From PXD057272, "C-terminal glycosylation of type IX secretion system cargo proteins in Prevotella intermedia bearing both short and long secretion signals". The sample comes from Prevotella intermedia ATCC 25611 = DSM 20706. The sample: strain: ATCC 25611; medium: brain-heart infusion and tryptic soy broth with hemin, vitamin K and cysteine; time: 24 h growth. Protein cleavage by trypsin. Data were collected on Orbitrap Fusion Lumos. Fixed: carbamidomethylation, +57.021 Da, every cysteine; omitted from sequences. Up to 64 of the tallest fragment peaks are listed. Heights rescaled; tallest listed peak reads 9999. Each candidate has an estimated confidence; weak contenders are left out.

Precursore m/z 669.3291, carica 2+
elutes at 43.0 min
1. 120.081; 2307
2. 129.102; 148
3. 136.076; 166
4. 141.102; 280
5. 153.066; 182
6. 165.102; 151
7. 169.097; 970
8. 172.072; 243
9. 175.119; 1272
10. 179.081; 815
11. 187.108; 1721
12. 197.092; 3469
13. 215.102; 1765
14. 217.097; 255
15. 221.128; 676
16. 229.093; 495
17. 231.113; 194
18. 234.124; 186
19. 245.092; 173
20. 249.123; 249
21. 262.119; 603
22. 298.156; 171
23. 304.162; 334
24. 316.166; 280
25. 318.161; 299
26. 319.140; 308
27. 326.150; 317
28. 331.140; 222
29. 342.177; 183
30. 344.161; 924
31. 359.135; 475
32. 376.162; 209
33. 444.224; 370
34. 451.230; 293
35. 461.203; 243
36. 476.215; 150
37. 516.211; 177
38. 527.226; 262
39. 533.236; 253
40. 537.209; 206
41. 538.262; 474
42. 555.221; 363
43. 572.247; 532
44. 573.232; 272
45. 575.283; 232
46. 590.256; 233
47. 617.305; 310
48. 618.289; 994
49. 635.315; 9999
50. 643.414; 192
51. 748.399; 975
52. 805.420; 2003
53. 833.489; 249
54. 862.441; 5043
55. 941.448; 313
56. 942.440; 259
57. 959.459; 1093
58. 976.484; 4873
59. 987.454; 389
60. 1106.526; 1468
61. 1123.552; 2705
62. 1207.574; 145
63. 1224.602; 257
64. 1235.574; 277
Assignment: (ac)-ATFNGGLPSFER (prob. 0.80); none of these (prob. 0.20)
Precursor neutral mass: 1336.644 Da
Peaks accounted for:
  175.119 y1
  304.162 y2
  451.230 y3
  538.262 y4
  635.315 y5
  748.399 y6
  805.420 y7
  862.441 y8
  976.484 y9
  1123.552 y10
  1224.602 y11
  215.102 b2
  476.215 b4
  533.236 b5
  590.256 b6
  617.305 y5-H2O
  618.289 y5-NH3
  959.459 y9-NH3
  1106.526 y10-NH3
  1207.574 y11-NH3
  197.092 b2-H2O
  344.161 b3-H2O
  516.211 b5-NH3
  572.247 b6-H2O
  573.232 b6-NH3
  187.108 a2
  172.072 NG internal
  221.128 TF-CO internal
  229.093 NGG internal
  231.113 TF-H2O internal
  234.124 FN-CO internal
  249.123 TF internal
  262.119 FN internal
  319.140 FNG internal
  342.177 NGGL internal
  376.162 FNGG internal
  461.203 PSFE internal
  120.081 immonium F